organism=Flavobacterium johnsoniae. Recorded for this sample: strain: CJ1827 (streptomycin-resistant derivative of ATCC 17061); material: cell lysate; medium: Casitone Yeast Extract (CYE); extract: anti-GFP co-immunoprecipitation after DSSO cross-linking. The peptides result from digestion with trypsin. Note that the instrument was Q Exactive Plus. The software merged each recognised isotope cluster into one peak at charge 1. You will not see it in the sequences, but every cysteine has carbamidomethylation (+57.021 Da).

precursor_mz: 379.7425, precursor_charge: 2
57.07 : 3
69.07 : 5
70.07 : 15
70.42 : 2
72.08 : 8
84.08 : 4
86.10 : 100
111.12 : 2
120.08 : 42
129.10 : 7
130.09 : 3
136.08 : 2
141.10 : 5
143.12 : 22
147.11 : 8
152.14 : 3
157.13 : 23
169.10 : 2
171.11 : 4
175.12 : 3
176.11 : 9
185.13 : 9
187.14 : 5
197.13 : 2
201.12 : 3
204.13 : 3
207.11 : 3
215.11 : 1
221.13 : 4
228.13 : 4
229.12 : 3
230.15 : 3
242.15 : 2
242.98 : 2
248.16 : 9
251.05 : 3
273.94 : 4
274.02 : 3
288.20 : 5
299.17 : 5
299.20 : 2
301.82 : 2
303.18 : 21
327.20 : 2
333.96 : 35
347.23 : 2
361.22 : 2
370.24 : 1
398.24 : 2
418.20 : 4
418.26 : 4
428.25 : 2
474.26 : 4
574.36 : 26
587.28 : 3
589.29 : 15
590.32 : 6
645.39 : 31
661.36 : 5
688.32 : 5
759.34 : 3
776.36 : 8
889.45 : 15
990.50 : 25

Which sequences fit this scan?
IAGVAVTK
Est. probability: 0.99

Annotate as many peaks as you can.
147.11 y1
248.16 y2
347.23 y3
418.26 y4
574.36 y6
645.39 y7
185.13 b2
242.15 b3
129.10 y1-H2O
130.09 y1-NH3
230.15 y2-H2O
201.12 y4-NH3²⁺
157.13 a2
143.12 internal VA-CO
171.11 internal VA
228.13 internal AGV
299.17 internal AGVA
327.20 internal GVAV
72.08 immonium V
84.08 immonium K-NH3
86.10 immonium L/I

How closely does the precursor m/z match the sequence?
The calculated m/z equals 379.7422; accordingly, the error equals +0.9 ppm.

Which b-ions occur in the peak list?
b2 and b3.

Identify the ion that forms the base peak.
m/z 86.10 represents immonium L/I, namely the immonium ion of leucine or isoleucine.